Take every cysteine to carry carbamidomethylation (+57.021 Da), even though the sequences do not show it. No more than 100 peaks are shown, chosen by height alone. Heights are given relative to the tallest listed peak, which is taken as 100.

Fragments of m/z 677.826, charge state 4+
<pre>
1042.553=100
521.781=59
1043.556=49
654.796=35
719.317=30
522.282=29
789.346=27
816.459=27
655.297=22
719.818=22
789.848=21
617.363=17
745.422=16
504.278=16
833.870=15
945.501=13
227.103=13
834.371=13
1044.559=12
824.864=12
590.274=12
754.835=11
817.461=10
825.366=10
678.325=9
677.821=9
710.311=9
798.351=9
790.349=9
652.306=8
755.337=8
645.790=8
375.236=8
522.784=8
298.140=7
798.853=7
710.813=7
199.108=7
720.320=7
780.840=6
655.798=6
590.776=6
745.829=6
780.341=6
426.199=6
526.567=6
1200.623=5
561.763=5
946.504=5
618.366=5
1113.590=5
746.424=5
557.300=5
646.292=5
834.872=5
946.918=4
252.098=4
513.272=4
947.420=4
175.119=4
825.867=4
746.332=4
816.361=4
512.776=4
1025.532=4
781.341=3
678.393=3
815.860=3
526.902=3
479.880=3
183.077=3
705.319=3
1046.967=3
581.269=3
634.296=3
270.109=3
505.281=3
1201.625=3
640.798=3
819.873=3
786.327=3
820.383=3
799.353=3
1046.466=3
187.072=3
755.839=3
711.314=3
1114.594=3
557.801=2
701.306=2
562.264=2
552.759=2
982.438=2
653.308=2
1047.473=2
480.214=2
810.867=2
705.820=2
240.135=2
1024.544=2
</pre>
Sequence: EKEQHPAGSTGGEEASAPEAQLETVR, 0.98
Mods: none; Theoretical neutral mass: 2707.2685 Da; Matched intensity: 92%; Backbone bonds with an ion: 15 of 25; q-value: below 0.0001; Precursor neutral mass: 2707.275 Da
Annotated peaks:
y9 1042.55
y9++ 521.78
y9 13C 1043.56
b13++ 654.80
b14++ 719.32
y9++ 13C 522.28
b16-H2O++ 789.35
y7 816.46
b13++ 13C 655.30
b14++ 13C 719.82
b16-H2O++ 13C 789.85
y5 617.36
y6 745.42
y4 504.28
b17++ 833.87
y8 945.50
int(PE) 227.10
b17++ 13C 834.37
y9 13C2 1044.56
b17-H2O++ 824.86
b12++ 590.27
b15++ 754.84
y7 13C 817.46
b17-H2O++ 13C 825.37
prec++++ 677.82
b14-H2O++ 710.31
b16++ 798.35
b16-H2O++ 13C2 790.35
b5 652.31
b15++ 13C 755.34
b13-H2O++ 645.79
y3 375.24
y9++ 13C2 522.78
int(APE) 298.14
b16++ 13C 798.85
b14-H2O++ 13C 710.81
int(PE-CO) 199.11
b14++ 13C2 720.32
b13++ 13C2 655.80
b12++ 13C 590.78
b15-H2O++ 745.83
int(PEAQ) 426.20
y11 1200.62
b11++ 561.76
y8 13C 946.50
y5 13C 618.37
y10 1113.59
y6 13C 746.42
y10++ 557.30
b13-H2O++ 13C 646.29
b17++ 13C2 834.87
b19++ 946.92
y9-NH3++ 513.27
b19++ 13C 947.42
y1 175.12
b17-H2O++ 13C2 825.87
b15-H2O++ 13C 746.33
y9-H2O++ 512.78
y9-NH3 1025.53
b14+++ 479.88
b21++ 13C 1046.97
b12-H2O++ 581.27
b5-H2O 634.30
y4 13C 505.28
y11 13C 1201.63
b16++ 13C2 799.35
b21++ 1046.47
int(GE) 187.07
b15++ 13C2 755.84
b14-H2O++ 13C2 711.31
y10 13C 1114.59
y10++ 13C 557.80
b11++ 13C 562.26
b11-H2O++ 552.76
b20++ 982.44
b5 13C 653.31
b21++ 13C2 1047.47
b14+++ 13C 480.21
b2-H2O 240.14
y9-H2O 1024.54

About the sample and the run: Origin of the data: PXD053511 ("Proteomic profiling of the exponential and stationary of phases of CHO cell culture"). Species sampled: Cricetulus griseus. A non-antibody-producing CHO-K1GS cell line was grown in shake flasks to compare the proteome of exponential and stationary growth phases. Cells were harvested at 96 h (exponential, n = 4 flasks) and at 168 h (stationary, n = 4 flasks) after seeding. The sample: strain: CHO-K1GS (non-antibody producing); material: cell pellet; medium: CD FortiCHO with 4 mM L-glutamine; treatment: cycloheximide before harvest; dose: 100 µg/ml for 5 min; time: 96 h (exponential phase). Digestion: trypsin. Note that the data were acquired on Orbitrap Eclipse with HCD fragmentation.